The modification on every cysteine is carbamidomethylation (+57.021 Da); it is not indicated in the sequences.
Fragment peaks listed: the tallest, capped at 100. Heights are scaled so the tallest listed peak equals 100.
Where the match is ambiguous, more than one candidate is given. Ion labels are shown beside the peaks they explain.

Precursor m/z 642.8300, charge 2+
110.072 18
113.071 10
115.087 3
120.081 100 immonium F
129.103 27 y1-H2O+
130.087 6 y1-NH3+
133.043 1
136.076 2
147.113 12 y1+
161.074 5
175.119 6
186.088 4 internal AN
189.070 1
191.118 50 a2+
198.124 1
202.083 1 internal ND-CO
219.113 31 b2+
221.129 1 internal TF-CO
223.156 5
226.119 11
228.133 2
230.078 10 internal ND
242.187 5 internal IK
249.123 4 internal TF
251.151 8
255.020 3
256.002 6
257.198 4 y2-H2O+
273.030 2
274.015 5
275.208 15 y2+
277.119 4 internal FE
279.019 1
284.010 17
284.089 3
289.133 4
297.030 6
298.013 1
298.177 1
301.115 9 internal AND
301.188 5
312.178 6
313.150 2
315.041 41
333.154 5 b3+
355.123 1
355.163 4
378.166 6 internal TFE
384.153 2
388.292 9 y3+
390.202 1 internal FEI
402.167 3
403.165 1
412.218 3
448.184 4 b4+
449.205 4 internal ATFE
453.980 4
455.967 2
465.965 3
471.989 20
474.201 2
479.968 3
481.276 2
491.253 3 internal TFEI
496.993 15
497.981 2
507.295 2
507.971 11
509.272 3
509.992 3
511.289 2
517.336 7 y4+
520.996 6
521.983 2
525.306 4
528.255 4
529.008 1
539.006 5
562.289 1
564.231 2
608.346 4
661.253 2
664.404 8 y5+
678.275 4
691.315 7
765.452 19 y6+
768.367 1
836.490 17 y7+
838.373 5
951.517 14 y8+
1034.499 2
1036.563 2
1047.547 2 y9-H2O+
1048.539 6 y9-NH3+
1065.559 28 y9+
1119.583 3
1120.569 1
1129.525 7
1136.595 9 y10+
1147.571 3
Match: FANDATFEIKK with an M+1 precursor
Conf.: strong, 90%
Mods: none; Elemental formula: C59H90N14O18; Monoisotopic mass: 1282.6558 Da; Matched intensity: 56%; Bond coverage: 10 of 10; Protein: Pyruvate dehydrogenase E1 component subunit alpha, somatic form, mitochondrial (PDHA1, P08559); Position in protein: 30-40; Precursor neutral mass: 1283.645 Da (M+1 peak)

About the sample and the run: In terms of species, the sample is from Homo sapiens. Fragmentation: HCD.